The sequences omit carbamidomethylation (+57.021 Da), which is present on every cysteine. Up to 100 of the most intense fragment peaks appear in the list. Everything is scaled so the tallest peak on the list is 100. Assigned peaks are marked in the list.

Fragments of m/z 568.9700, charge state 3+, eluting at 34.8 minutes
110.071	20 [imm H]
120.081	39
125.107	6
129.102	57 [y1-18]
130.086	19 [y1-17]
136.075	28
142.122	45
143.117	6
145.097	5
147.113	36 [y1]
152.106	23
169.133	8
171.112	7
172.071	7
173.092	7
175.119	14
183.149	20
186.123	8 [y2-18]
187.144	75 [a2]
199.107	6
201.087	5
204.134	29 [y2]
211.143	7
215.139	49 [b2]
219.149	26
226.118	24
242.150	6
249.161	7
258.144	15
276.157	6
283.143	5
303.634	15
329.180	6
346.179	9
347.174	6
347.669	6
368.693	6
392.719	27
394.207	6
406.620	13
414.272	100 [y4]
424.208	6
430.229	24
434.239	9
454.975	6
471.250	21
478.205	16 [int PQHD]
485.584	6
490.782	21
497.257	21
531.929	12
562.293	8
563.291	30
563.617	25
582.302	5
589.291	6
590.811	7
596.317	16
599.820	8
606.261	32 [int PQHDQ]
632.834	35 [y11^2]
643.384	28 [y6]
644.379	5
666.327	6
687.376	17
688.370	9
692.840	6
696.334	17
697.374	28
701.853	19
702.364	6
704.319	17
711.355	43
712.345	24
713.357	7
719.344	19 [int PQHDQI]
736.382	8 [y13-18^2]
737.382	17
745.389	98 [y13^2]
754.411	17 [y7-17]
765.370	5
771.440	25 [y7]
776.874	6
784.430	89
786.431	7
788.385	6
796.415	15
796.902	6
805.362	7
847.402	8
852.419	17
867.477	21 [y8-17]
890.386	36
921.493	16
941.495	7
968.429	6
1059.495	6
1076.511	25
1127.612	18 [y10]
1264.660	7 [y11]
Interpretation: LTPQHDQIQTQPLGK picked at isotope +1
Est. probability: 85%
Other possibilities: LTPQ(deam)HDQIQTQPLGK (5%)
A deamidated peptide is hard to tell from a heavier isotope of the unmodified one.
Chemical formula: C74H122N22O24 | Monoisotopic mass: 1702.9002 Da | Share of listed intensity explained: 39% | Cleavages seen: 8 of 14 | Stretches of unproven order: L1-T2, P3-Q4, D6-I8, T10-Q11, P12-L13

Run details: Species of origin: Homo sapiens. Protease for the digest: trypsin. The fragments were produced by HCD.